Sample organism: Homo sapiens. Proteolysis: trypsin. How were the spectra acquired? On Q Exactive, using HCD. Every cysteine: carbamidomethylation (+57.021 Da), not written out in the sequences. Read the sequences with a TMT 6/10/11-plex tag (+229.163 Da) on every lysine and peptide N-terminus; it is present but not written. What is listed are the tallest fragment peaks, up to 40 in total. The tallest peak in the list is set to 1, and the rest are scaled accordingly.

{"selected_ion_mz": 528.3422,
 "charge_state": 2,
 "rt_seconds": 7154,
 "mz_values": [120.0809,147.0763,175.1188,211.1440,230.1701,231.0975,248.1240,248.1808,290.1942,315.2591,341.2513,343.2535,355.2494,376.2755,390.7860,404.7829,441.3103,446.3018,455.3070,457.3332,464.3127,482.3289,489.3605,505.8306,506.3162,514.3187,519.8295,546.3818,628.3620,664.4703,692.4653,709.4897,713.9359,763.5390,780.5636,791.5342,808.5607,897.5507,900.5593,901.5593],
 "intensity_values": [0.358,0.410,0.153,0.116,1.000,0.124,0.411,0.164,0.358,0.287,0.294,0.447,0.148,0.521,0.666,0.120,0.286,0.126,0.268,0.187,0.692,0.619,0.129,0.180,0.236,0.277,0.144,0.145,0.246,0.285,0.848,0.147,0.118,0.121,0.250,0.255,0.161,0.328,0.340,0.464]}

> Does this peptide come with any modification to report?
The answer is no.

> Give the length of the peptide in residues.
Its length is 7 residues.

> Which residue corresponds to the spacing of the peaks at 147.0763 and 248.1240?
Delta = 101.0477; match: threonine (T) (residue mass 101.0477).

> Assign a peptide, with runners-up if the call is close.
1) IRPLVTQ [0.85]

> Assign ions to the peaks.
147.0763  y1
230.1701  tag ion
231.0975  y2-NH3
248.1240  y2
315.2591  a1
343.2535  b1
355.2494  b4 2+
404.7829  b5 2+
446.3018  b6-H2O 2+
455.3070  b6 2+
482.3289  b2-NH3
519.8295  precursor-NH3 2+
692.4653  b4-NH3
709.4897  b4
780.5636  a5
791.5342  b5-NH3
808.5607  b5

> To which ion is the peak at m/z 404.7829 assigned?
Ion: b5 2+. m/z: 404.7829. Corresponds to the first 5 residues (IRPLV), charge 2+.

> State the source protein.
Fibrinogen alpha chain (FGA, P02671), residues 860 to 866.